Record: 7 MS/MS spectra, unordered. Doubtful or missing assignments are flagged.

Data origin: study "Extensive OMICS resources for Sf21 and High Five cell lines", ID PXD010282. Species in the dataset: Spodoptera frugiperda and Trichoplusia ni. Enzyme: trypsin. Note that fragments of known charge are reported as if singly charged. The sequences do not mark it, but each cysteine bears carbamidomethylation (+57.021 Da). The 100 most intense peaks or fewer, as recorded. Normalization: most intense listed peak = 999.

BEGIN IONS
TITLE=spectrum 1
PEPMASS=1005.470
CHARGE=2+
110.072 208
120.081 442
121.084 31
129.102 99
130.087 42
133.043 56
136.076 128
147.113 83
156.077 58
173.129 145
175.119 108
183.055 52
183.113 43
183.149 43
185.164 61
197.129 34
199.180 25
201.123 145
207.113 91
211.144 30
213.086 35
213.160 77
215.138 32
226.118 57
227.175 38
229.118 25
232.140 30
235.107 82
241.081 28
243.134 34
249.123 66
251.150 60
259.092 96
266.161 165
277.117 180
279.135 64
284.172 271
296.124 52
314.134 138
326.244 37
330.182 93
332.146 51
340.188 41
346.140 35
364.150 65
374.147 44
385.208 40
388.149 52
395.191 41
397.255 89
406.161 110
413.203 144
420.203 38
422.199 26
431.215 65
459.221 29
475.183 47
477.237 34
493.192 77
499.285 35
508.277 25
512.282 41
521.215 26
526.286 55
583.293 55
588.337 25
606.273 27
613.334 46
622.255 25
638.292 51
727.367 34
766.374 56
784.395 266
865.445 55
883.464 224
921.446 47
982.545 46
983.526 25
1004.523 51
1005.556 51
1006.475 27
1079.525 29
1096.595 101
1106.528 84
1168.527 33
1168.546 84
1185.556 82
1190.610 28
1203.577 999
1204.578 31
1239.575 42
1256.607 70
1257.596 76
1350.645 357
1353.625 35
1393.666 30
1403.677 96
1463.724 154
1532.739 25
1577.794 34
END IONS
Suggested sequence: ISFEEFCNVVGNTDIHK isolated at M+1
Estimated probability: 90%
Calculated monoisotopic mass: 2007.9360 Da
Bond coverage: 13 of 16
Fragment assignments: 110.072 imm. H, 120.081 imm. F, 121.084 imm. F isotope, 129.102 y1-18, 130.087 y1-17, 133.043 imm. C(cam), 147.113 y1, 173.129 a2, 183.113 b2-18, 201.123 b2, 266.161 y2-18, 284.172 y2, 330.182 b3-18, 346.140 internal SFE-18, 364.150 internal SFE, 374.147 internal CNV, 388.149 internal GNTD, 397.255 y3, 406.161 internal FEE, 459.221 b4-18, 477.237 b4, 493.192 internal SFEE, 512.282 y4, 521.215 internal FCNV, 606.273 b5, 613.334 y5, 727.367 y6, 766.374 y7-18, 784.395 y7, 865.445 y8-18, 883.464 y8, 982.545 y9, 1239.575 y11-17, 1256.607 y11, 1403.677 y12, 1532.739 y13

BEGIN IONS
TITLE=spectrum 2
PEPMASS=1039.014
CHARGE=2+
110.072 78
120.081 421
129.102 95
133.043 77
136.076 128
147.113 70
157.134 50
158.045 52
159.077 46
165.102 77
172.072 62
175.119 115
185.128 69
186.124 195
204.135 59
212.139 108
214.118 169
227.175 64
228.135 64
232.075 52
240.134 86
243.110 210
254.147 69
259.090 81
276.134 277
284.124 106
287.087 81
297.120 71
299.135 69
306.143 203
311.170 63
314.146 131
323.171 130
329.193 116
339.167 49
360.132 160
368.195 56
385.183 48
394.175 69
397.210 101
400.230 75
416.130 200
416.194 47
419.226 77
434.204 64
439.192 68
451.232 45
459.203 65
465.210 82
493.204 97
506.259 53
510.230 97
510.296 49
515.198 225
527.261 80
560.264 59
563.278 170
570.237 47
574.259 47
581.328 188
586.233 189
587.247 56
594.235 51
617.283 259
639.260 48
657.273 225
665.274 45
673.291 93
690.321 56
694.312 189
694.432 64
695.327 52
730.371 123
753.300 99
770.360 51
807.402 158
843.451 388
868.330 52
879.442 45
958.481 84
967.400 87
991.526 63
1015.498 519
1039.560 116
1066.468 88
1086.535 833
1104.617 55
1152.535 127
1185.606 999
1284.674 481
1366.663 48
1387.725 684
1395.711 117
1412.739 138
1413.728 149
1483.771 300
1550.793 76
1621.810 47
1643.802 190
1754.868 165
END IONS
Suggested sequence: NVNGAAYPGELLAIMGSSGAGK
Estimated probability: 90%
Calculated monoisotopic mass: 2076.0310 Da
Bond coverage: 14 of 21
Fragment assignments: 129.102 y1-18, 136.076 imm. Y, 147.113 y1, 186.124 a2, 204.135 y2, 214.118 b2, 243.110 internal NGA, 284.124 internal PGE, 306.143 internal AAY, 314.146 internal NGAA, 385.183 b4, 397.210 internal PGEL, 419.226 y5, 439.192 b5-17, 506.259 y6, 510.230 b6-17, 510.296 internal PGELL, 527.261 b6, 563.278 y7, 581.328 internal PGELLA, 673.291 b7-17, 690.321 b7, 694.312 y8, 807.402 y9, 991.526 y11, 1086.535 b11, 1104.617 y12, 1387.725 y15, 1550.793 y16, 1621.810 y17

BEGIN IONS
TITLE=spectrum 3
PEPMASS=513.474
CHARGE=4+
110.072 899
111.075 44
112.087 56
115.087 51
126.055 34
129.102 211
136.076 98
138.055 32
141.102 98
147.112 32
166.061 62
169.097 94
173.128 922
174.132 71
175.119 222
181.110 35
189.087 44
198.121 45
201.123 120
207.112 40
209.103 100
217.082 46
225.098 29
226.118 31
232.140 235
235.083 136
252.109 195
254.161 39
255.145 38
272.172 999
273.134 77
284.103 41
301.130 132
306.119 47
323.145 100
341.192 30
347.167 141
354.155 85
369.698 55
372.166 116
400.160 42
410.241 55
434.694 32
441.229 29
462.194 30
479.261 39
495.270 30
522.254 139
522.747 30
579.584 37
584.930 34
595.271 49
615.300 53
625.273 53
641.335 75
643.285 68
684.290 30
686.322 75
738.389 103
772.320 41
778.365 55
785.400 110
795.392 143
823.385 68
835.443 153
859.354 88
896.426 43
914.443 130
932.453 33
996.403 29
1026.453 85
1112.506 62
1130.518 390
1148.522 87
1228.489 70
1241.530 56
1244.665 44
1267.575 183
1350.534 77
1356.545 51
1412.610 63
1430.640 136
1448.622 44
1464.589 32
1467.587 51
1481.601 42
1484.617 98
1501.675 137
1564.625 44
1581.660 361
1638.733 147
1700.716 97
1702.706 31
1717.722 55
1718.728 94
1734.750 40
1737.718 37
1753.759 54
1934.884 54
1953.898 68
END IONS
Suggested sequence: SLNHAYHSEEGSGSRS[Phospho]PR
Estimated probability: 85%
Calculated monoisotopic mass: 2049.8654 Da
Bond coverage: 6 of 17
Fragment assignments: 110.072 imm. H, 111.075 imm. H isotope, 112.087 imm. R-17, 136.076 imm. Y, 173.128 a2, 174.132 a2 isotope, 175.119 y1, 181.110 internal HA-28, 189.087 internal SE-28, 201.123 b2, 209.103 internal HA, 217.082 internal SE, 225.098 internal HS, 252.109 internal NH, 254.161 y2-18, 255.145 y2-17, 272.172 y2, 273.134 internal YH-28, 301.130 internal YH, 323.145 internal NHA, 341.192 y3-98, 372.166 internal HAY, 595.271 y4, 686.322 b6, 785.400 y8-98, 795.392 a7, 823.385 b7, 914.443 y9-98, 1130.518 y11-98, 1228.489 y11, 1267.575 y12-98, 1430.640 y13-98, 1501.675 y14-98, 1638.733 y15-98

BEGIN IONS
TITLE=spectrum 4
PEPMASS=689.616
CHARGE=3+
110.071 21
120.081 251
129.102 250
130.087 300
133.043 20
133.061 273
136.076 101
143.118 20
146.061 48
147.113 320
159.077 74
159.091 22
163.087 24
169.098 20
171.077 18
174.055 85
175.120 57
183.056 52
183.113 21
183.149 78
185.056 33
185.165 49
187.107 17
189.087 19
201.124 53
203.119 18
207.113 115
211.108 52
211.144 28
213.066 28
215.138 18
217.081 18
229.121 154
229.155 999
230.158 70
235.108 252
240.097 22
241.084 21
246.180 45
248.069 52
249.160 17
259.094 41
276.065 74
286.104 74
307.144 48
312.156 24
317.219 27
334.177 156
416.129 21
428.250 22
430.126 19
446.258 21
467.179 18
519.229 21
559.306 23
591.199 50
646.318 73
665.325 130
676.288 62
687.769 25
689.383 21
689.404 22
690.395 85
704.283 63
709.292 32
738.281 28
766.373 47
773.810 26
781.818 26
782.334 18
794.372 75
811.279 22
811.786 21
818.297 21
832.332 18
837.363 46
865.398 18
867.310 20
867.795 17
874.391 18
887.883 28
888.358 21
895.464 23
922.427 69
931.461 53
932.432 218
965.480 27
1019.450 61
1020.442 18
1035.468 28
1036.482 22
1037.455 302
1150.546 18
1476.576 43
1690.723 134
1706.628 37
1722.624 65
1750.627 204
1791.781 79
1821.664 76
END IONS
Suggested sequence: DCTSVEEVQQFMEEAVK + a calcium ion in place of two protons (+37.947 Da) (site open)
Estimated probability: 35%
Fragment assignments: 120.081 imm. F, 129.102 y1-18, 130.087 y1-17, 133.043 imm. C(cam), 147.113 y1, 229.155 y2-17, 230.158 y2-17 isotope, 246.180 y2, 248.069 a2, 276.065 b2, 317.219 y3, 428.250 y4-18, 446.258 y4, 837.363 y14-17^2+, 887.883 y15-17^2+, 1690.723 y14, 1722.624 a14, 1750.627 b14, 1791.781 y15, 1821.664 b15

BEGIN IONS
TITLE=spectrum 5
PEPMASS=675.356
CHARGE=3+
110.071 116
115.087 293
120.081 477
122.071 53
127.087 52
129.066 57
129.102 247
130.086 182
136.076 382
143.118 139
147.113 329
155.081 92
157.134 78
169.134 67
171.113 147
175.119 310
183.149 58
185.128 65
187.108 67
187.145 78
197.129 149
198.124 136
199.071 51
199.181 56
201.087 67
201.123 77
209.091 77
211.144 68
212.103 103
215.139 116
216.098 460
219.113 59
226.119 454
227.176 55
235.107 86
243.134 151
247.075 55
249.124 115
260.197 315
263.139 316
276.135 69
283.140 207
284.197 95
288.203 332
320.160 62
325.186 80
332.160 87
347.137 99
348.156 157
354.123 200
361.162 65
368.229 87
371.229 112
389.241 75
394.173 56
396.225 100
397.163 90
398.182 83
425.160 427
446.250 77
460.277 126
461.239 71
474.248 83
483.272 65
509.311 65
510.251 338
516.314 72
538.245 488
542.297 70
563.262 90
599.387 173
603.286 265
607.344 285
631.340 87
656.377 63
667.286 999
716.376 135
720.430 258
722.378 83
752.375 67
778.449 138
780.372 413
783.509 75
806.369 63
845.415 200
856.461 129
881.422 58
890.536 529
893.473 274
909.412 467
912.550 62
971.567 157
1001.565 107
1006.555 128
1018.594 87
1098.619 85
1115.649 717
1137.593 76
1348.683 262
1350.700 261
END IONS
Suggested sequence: [Formyl]-HGMALELEPQGLLFAEIK
Estimated probability: 90%
Calculated monoisotopic mass: 2023.0448 Da
Bond coverage: 14 of 17
Fragment assignments: 110.071 imm. H, 120.081 imm. F, 129.102 y1-18, 130.086 y1-17, 147.113 y1, 260.197 y2, 283.140 internal PQG, 284.197 internal GLL, 348.156 internal FAE, 354.123 b3, 371.229 y3-18, 389.241 y3, 396.225 internal PQGL, 397.163 a4, 425.160 b4, 460.277 y4, 461.239 internal LFAE, 509.311 internal PQGLL, 510.251 a5, 538.245 b5, 607.344 y5, 656.377 internal PQGLLF, 667.286 b6, 720.430 y6, 752.375 a7, 780.372 b7, 881.422 a8, 890.536 y8, 909.412 b8, 1001.565 y9-17, 1018.594 y9, 1098.619 y10-17, 1115.649 y10

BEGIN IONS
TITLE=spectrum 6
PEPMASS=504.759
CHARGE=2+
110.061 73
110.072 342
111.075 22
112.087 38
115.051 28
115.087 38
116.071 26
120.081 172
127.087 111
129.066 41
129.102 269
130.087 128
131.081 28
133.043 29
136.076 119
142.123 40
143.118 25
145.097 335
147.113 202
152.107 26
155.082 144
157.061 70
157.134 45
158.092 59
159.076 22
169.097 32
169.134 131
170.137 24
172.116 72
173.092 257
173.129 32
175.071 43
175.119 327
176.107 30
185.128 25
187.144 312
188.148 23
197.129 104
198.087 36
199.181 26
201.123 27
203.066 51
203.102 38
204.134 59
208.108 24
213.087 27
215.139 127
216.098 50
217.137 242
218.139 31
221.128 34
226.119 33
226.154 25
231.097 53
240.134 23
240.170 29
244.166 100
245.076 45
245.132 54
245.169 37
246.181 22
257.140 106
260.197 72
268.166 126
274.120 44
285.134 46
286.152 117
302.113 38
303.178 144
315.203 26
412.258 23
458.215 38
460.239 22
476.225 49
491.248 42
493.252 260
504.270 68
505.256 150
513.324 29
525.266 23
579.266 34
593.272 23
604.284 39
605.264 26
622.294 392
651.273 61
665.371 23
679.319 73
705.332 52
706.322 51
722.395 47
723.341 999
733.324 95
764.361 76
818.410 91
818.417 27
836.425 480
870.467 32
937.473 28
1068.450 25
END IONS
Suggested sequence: ATLTEW[Trp->Kynurenin]QR
Estimated probability: 90%
Calculated monoisotopic mass: 1007.5036 Da
Bond coverage: 7 of 7
Fragment assignments: 112.087 imm. R-17, 145.097 a2, 155.082 b2-18, 158.092 y1-17, 173.092 b2, 175.119 y1, 187.144 internal TL-28, 188.148 internal TL-28 isotope, 197.129 internal TL-18, 203.102 internal TE-28, 213.087 internal TE-18, 215.139 internal TL, 231.097 internal TE, 268.166 b3-18, 286.152 y2-17, 303.178 y2, 460.239 y7-18^2+, 476.225 y3-17, 493.252 y3, 604.284 y4-18, 605.264 y4-17, 622.294 y4, 705.332 y5-18, 706.322 y5-17, 723.341 y5, 818.417 y6-18, 836.425 y6, 937.473 y7

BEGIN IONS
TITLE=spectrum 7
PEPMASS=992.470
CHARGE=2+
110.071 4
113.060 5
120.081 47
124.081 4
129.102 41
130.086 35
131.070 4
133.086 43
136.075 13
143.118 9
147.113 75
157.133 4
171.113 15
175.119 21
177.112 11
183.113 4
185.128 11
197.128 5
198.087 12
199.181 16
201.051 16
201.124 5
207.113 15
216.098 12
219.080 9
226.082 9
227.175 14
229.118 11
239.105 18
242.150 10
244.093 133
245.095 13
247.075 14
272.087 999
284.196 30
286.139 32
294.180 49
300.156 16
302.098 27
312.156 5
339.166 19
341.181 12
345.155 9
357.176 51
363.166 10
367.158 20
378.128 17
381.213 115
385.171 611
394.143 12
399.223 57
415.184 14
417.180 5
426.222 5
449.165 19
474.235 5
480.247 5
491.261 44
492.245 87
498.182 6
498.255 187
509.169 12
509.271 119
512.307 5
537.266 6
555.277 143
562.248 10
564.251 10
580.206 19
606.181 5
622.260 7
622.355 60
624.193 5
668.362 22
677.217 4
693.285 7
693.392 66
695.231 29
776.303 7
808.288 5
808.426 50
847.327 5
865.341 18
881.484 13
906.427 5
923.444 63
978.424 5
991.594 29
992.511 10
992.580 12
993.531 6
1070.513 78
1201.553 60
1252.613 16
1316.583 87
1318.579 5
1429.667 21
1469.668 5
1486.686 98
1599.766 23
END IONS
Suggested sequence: [Formyl]-GDALLGLDMFDDAIQSFK
Estimated probability: 90%
Calculated monoisotopic mass: 1982.9295 Da
Bond coverage: 16 of 17
Fragment assignments: 120.081 imm. F, 129.102 y1-18, 130.086 y1-17, 143.118 internal LG-28, 147.113 y1, 157.133 internal AL-28, 171.113 internal LG, 185.128 internal AL, 198.087 internal QS-18, 199.181 internal LL-28, 201.051 b2, 201.124 internal LD-28, 216.098 internal QS, 219.080 internal DM-28, 227.175 internal LL, 229.118 internal LD, 242.150 internal IQ, 244.093 a3, 245.095 a3 isotope, 247.075 internal DM, 272.087 b3, 284.196 internal LLG, 286.139 internal GLD, 294.180 y2, 300.156 internal DAL, 302.098 internal DDA, 345.155 internal QSF-18, 357.176 a4, 363.166 internal QSF, 367.158 b4-18, 378.128 internal FDD, 381.213 y3, 385.171 b4, 394.143 internal DMF, 399.223 internal LGLD, 415.184 internal DDAI, 417.180 internal GLDM, 449.165 internal FDDA, 480.247 b5-18, 491.261 y4-18, 492.245 y4-17, 498.255 b5, 509.169 internal DMFD, 509.271 y4, 537.266 b6-18, 555.277 b6, 622.355 y5, 668.362 b7, 693.392 y6, 808.426 y7, 906.427 y8-17, 923.444 y8, 1070.513 y9, 1201.553 y10, 1316.583 y11, 1429.667 y12, 1469.668 y13-17, 1486.686 y13, 1599.766 y14